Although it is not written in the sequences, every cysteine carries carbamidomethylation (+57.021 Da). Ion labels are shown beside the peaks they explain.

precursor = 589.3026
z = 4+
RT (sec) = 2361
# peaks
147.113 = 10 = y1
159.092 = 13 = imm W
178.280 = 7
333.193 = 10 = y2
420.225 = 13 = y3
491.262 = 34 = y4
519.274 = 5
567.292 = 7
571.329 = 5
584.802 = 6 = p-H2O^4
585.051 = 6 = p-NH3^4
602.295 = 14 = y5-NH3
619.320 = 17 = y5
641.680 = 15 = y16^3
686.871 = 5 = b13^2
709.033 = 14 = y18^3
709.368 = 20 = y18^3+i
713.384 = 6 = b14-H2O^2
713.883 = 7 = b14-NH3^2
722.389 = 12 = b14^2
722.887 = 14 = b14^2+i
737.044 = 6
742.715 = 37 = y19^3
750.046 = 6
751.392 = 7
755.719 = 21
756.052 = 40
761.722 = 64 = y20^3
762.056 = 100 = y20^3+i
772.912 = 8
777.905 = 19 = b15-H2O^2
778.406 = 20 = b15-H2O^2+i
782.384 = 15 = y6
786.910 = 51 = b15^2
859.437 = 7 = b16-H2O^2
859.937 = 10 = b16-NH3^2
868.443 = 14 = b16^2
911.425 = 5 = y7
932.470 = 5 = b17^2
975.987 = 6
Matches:
#1 AGTSDLPRRLGTFAEYQASWK (0.99)
Elemental formula: C105H160N30O32 | Theoretical neutral mass: 2353.1815 Da | Precursor error: -0.1 ppm | Matched intensity: 83% | Cleavages seen: 12 of 20 | Source protein: Protein Shroom2 (SHROOM2, Q13796) | Stretches of unproven order: S4-D5, L6-F13

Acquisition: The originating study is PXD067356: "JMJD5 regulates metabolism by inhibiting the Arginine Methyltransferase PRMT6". The study's record names Homo sapiens and Mus musculus. Digestion: trypsin. Recorded with HCD fragmentation (instrument: Orbitrap Fusion Lumos).